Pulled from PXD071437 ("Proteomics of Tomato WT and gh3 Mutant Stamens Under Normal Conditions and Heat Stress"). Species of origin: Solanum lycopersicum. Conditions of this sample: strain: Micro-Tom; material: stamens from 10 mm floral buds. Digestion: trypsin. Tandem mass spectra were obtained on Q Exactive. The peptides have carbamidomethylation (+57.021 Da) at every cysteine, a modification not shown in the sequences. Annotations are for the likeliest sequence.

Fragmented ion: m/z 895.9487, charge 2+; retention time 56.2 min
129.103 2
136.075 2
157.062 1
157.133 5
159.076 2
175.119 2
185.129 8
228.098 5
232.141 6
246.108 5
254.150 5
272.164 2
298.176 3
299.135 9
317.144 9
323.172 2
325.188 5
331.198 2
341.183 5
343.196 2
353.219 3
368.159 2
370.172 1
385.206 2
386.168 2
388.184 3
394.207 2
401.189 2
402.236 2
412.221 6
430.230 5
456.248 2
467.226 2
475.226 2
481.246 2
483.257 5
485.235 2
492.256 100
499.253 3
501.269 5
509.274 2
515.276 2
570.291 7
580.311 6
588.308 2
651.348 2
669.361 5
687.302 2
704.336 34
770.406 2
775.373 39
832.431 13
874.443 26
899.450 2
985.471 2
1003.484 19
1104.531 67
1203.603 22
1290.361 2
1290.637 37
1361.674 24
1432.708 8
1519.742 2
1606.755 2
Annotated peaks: [(175.12, "y1"), (232.14, "y2"), (492.26, "y4"), (704.34, "y6"), (775.37, "y7"), (874.44, "y8"), (1003.48, "y9"), (1104.53, "y10"), (1203.60, "y11"), (1290.64, "y12"), (1361.67, "y13"), (1432.71, "y14"), (1519.74, "y15"), (185.13, "b2"), (272.16, "b3"), (430.23, "b5"), (501.27, "b6"), (475.23, "y4-NH3"), (985.47, "y9-H2O"), (254.15, "b3-H2O"), (341.18, "b4-H2O"), (412.22, "b5-H2O"), (483.26, "b6-H2O"), (570.29, "b7-H2O"), (669.36, "b8-H2O"), (770.41, "b9-H2O"), (899.45, "b10-H2O"), (157.13, "a2"), (402.24, "a5"), (159.08, "internal AS"), (228.10, "internal ASS-H2O"), (246.11, "internal ASS"), (317.14, "internal ASSA"), (136.08, "imm Y")]
Top hit: LASSAASVTEVAPDPYGR, high
Mods: none
Formula: C77H123N21O28
Calculated mass: 1789.8846 Da
Precursor mass error: -1.0 ppm
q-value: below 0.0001
Precursor neutral mass: 1789.883 Da
Order not fixed by the main ion series: L1-A2, P13-D14, P15-Y16